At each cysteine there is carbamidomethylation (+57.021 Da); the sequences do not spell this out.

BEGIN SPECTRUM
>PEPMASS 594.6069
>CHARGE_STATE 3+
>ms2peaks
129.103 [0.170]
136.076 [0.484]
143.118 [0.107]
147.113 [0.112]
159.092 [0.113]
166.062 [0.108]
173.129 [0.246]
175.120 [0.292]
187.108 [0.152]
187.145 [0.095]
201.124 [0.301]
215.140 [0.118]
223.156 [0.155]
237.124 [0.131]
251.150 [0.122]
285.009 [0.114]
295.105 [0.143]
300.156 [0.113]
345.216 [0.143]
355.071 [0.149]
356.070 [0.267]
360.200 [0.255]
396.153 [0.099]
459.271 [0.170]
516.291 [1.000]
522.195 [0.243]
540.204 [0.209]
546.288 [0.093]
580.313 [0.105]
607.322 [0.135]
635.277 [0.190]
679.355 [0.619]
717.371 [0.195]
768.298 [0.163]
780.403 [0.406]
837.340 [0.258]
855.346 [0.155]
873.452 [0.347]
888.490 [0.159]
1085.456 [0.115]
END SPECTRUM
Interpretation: (fo)-HETGSIDSFTYGVANR
Chance of being right: 0.80
Runners-up: nothing close
Neutral mass: 1780.799 Da
Ions assigned: 516.291 -> y5; 679.355 -> y6; 136.076 -> imm. Y; 780.403 -> y7; 201.124 -> internal SI; 175.120 -> y1; 837.340 -> b8-H2O; 360.200 -> y3; 173.129 -> internal SI-CO; 522.195 -> b5-H2O; 540.204 -> b5; 635.277 -> b6-H2O; 459.271 -> y4; 855.346 -> b8; 295.105 -> b2; 1085.456 -> b10-H2O; 166.062 -> b1; 396.153 -> b3

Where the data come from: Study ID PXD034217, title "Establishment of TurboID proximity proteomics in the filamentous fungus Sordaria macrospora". The biological source of the sample is Sordaria macrospora. The sample: material: mycelium; medium: Sordaria Westergaard's medium with 50 nM biotin and 40 mg/L arginine; time: 4 days growth; treatment: biotin boost 10 µM, 30 min; extract: biotin affinity purification (Strep-Tactin). Proteins were digested with trypsin. Instrument | Q Exactive HF. Fragment peaks have been charge-reduced to 1+ wherever their charge could be determined.